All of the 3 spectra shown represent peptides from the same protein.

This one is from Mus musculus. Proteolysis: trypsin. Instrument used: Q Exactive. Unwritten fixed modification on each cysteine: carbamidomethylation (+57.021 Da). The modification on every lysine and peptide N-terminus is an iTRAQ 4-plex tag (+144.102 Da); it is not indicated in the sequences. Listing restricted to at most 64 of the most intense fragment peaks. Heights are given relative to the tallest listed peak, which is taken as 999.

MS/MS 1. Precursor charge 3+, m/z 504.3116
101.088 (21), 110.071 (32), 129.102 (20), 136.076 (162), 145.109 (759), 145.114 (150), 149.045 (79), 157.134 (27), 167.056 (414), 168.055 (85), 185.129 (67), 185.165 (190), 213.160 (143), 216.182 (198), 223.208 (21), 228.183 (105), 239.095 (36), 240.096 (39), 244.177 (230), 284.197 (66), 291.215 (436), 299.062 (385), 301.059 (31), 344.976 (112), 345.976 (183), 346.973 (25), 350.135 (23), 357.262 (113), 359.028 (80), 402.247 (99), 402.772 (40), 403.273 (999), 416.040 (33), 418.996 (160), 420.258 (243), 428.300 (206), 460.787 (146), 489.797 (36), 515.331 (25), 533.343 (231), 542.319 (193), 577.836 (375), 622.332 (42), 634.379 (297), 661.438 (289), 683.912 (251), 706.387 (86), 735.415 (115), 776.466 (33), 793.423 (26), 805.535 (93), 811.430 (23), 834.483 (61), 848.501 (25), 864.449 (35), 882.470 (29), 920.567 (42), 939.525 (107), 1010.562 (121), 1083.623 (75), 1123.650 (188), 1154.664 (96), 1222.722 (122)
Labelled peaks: y1 +K (291.215), y2 +E (420.258), y3 +L (533.343), y4 +K (805.535), y4²⁺ (403.273), y5 +D (920.567), y5²⁺ (460.787), y6 +Y (1083.623), y6²⁺ (542.319), y7 +A (1154.664), y7²⁺ (577.836), y8²⁺ +L (634.379), b1 +V (244.177), b2 +L (357.262), b3 +A (428.300), b5 +YD (706.387), b6²⁺ +K (489.797), y2-H2O (402.247), y3-H2O (515.331), a1 (216.182), internal LA-CO (157.134), internal LA (185.129), internal AYD (350.135), internal AYDK (622.332), immonium Y (136.076), tag ion (145.109)
Proposed peptide: VLAYDKLEK 99%

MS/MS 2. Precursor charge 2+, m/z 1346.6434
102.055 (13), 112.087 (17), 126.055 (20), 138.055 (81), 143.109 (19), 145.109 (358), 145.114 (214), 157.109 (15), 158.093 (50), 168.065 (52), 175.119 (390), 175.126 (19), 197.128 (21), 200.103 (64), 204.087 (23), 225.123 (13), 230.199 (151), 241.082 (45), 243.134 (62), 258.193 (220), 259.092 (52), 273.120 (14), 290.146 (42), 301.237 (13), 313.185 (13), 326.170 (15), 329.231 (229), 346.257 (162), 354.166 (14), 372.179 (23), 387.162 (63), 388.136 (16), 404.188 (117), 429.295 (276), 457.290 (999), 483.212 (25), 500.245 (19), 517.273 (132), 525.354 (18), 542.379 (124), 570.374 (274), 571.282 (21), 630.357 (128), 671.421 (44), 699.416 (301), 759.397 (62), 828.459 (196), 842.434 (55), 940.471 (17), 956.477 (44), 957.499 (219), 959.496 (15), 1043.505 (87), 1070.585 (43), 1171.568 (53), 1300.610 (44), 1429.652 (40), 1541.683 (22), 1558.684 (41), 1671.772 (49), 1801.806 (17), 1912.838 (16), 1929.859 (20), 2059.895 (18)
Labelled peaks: y1 +R (175.119), y2 +D (290.146), y3 +N (404.188), y4 +L (517.273), y5 +L (630.357), y6 +E (759.397), b1 +I (258.193), b2 +A (329.231), b3 +Q (457.290), b4 +L (570.374), b5 +E (699.416), b6 +E (828.459), b7 +E (957.499), b8 +L (1070.585), y1-H2O (157.109), y1-NH3 (158.093), y2-NH3 (273.120), y3-NH3 (387.162), y4-NH3 (500.245), y7-CH4SO (842.434), y8-CH4SO (956.477), y9-CH4SO (1043.505), y10-CH4SO (1171.568), y11-CH4SO (1300.610), y12-CH4SO (1429.652), y14-CH4SO (1671.772), y16-CH4SO (1929.859), b7-NH3 (940.471), a1 (230.199), a2 (301.237), a3 (429.295), a4 (542.379), a5 (671.421), internal AQ (200.103), internal LE-H2O (225.123), internal EE-H2O (241.082), internal LE (243.134), internal EE (259.092), internal AQL (313.185), internal LEE-H2O (354.166), internal LEE (372.179), internal EEE (388.136), immonium E (102.055), immonium R-NH3 (112.087), tag ion (145.109)
Proposed peptide: IAQLEEELEEEQSNM[+15.9949]ELLNDR 99%

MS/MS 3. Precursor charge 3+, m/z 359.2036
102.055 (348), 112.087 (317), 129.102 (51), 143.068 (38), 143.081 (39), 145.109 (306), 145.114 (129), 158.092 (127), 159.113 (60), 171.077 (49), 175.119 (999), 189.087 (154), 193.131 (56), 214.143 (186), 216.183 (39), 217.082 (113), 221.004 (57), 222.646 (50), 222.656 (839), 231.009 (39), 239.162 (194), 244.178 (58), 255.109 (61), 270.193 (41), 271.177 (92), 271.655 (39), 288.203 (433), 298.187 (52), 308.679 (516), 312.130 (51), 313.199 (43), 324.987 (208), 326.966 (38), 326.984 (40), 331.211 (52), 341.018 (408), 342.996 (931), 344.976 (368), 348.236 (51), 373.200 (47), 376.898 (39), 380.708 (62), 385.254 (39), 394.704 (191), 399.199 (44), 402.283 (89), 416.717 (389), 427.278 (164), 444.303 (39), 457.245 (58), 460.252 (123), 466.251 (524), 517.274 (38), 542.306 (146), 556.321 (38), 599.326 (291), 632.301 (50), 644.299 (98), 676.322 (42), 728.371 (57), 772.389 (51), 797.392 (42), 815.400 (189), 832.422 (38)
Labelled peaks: y1 +R (175.119), y2 +L (288.203), y3 +R (444.303), y3²⁺ (222.656), y5²⁺ +GD (308.679), y6²⁺ +E (373.200), y7 +S (832.422), y7²⁺ (416.717), b1 +V (244.178), b2 +S (331.211), b3 +E (460.252), b4 +G (517.274), b5 +D (632.301), b6²⁺ +R (394.704), y1-NH3 (158.092), y2-H2O (270.193), y2-NH3 (271.177), y3-NH3 (427.278), y3-NH3²⁺ (214.143), y4-NH3 (542.306), y4-NH3²⁺ (271.655), y5-NH3 (599.326), y6-NH3 (728.371), y7-NH3 (815.400), b2-H2O (313.199), a1 (216.183), internal SE-CO (189.087), internal SE (217.082), immonium E (102.055), immonium R-NH3 (112.087), tag ion (145.109)
Proposed peptide: VSEGDRLR 99%

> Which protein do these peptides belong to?
Myosin-10 (Myh10, Q61879).